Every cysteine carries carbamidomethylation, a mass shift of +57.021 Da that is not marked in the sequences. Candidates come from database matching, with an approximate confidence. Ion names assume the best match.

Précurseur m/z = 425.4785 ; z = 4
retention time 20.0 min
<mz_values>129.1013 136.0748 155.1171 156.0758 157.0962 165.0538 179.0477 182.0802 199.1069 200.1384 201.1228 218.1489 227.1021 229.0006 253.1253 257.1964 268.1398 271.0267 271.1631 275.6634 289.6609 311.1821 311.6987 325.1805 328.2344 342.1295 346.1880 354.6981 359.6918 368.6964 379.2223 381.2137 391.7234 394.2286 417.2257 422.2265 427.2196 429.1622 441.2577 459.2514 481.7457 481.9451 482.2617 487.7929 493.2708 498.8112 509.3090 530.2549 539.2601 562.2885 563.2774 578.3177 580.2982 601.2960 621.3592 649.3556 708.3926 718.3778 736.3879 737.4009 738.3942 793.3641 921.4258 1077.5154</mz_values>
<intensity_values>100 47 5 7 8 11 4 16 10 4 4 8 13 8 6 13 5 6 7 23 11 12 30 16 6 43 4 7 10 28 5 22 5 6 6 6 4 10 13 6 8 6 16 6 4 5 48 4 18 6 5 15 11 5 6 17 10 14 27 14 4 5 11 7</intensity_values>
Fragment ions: 182.08 is y1, 381.21 is y3, 509.31 is y4, 311.70 is y5++, 482.26 is y8++, 157.10 is b2, 441.26 is b4, 578.32 is b5, 289.66 is b5++, 649.36 is b6, 325.18 is b6++, 736.39 is b7, 368.70 is b7++, 417.23 is b8++, 481.75 is b9++, 1077.52 is b10, 539.26 is b10++, 718.38 is b7-H2O, 359.69 is b7-H2O++, 530.25 is b10-H2O++, 129.10 is a2, 621.36 is a6, 708.39 is a7, 199.11 is internal PE-CO, 200.14 is internal KA, 227.10 is internal PE, 257.20 is internal KK, 328.23 is internal KKA, 342.13 is internal PED, 422.23 is internal QRH, 429.16 is internal SPED, 136.07 is immonium Y
Sequence: GVQRHASPEDIKKAY (almost certain)
PTMs: none; Molecular formula: C74H119N23O23; Calculated mass: 1697.8849 Da; Share of listed intensity explained: 73%; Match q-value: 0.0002; Source protein: DnaJ homolog subfamily B member 6 (DNAJB6, O75190); Measured neutral mass: 1697.885 Da; Order taken from the database: G1-V2, Q3-R4, K13-A14

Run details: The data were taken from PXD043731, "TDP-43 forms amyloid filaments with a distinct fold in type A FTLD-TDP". Origin (species): Homo sapiens. Proteins were cut into peptides with chymotrypsin. The instrument was Orbitrap Eclipse, and the fragmentation method was HCD.